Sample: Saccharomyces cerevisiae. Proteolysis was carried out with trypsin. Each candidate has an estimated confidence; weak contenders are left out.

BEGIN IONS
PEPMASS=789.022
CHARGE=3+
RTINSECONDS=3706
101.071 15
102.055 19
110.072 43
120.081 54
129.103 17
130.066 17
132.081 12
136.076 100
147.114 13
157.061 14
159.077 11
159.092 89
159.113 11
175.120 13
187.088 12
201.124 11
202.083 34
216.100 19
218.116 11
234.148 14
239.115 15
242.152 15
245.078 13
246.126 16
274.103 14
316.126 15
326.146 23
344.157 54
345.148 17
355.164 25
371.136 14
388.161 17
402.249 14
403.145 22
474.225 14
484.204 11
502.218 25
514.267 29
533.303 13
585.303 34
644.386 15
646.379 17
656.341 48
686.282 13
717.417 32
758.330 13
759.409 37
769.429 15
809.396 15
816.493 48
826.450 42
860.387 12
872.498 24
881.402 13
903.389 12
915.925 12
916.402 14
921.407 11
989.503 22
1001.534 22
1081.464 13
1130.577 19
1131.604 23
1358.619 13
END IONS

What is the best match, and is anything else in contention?
- SADEVINMANDSEYGLAAGIHTS (prob. 99%)

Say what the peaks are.
102.055 = immonium E, 110.072 = immonium H, 136.076 = immonium Y, 159.077 = b2, 242.152 = int. GLA, 274.103 = b3, 326.146 = y3-18, 344.157 = y3, 403.145 = b4, 474.225 = a5, 484.204 = b5-18, 502.218 = b5, 514.267 = y5, 585.303 = y6, 656.341 = y7, 769.429 = y8, 826.450 = y9, 860.387 = b8, 989.503 = y10

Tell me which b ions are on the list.
b2, b3, b4, b5 and b8.